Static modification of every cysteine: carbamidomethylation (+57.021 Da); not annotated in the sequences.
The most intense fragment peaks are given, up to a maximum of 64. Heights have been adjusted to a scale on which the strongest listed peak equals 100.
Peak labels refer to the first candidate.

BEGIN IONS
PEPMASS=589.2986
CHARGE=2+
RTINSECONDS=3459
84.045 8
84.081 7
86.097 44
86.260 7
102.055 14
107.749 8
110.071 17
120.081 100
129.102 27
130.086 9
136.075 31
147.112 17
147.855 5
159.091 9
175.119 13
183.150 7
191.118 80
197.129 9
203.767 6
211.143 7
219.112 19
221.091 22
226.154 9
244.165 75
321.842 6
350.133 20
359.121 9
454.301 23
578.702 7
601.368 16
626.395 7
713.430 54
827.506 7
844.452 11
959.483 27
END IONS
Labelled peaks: {"y1 +K": 147.112, "y2 +P": 244.165, "y4 +PL": 454.301, "y5 +F": 601.368, "y7 +NE": 844.452, "y8 +D": 959.483, "b2 +AF": 219.112, "y1-H2O": 129.102, "y1-NH3": 130.086, "y2-H2O": 226.154, "a2": 191.118, "internal PL-CO": 183.150, "internal PL": 211.143, "internal DNE": 359.121, "imm(E-H2O)": 84.045, "imm(K-NH3)": 84.081, "imm(L/I)": 86.097, "imm(E)": 102.055, "imm(F)": 120.081}
Hits:
  AFDNEFPLPK: secure
Molecular formula: C56H80N12O16 | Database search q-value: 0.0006 | Protein: Aminopeptidase (ASPBRDRAFT_55767, A0A1L9UHS6)

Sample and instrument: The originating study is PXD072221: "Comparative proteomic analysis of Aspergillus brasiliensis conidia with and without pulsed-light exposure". Sample origin: Aspergillus brasiliensis CBS 101740. Recorded for this sample: strain: CBS 101740; material: conidia; treatment: pulsed light; dose: 1.24 J/cm2. Protein cleavage by trypsin. What were the spectra measured on? Q Exactive HF.